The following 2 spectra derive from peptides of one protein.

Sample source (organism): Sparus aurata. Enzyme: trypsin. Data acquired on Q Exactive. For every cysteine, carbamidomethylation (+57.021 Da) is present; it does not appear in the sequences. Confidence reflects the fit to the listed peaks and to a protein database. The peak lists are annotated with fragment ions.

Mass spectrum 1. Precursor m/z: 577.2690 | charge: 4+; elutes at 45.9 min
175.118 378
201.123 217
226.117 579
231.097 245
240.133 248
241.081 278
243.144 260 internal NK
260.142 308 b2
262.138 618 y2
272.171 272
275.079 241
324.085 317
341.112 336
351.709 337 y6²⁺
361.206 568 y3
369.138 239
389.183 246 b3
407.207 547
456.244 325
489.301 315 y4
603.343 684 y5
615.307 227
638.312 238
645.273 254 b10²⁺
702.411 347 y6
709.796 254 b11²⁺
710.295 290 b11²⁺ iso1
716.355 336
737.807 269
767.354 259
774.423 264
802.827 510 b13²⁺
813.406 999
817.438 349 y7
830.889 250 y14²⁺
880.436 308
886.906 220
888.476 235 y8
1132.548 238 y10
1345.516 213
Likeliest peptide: MKEEQYDHLDEADVNKVDK 99%

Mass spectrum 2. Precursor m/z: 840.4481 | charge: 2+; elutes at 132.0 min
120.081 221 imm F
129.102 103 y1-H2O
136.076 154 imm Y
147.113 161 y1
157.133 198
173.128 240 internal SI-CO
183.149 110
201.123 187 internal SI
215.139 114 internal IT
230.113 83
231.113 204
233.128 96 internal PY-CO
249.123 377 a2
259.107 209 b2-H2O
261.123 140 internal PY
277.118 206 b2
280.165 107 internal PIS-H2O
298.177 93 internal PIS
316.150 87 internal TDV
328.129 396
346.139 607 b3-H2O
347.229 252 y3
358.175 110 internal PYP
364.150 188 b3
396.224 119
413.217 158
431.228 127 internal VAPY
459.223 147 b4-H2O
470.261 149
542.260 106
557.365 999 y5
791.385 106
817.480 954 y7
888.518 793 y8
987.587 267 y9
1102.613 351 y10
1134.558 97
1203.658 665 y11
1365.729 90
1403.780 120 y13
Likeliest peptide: EFSITDVAPYPISLK 99%

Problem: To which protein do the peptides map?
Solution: Heat shock protein 4b (HSPA4, A0A671WZR4).

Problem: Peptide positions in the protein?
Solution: EFSITDVAPYPISLK (391-405), MKEEQYDHLDEADVNKVDK (726-744).

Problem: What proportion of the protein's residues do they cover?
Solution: The protein has 849 residues and they cover 34 of them (4%).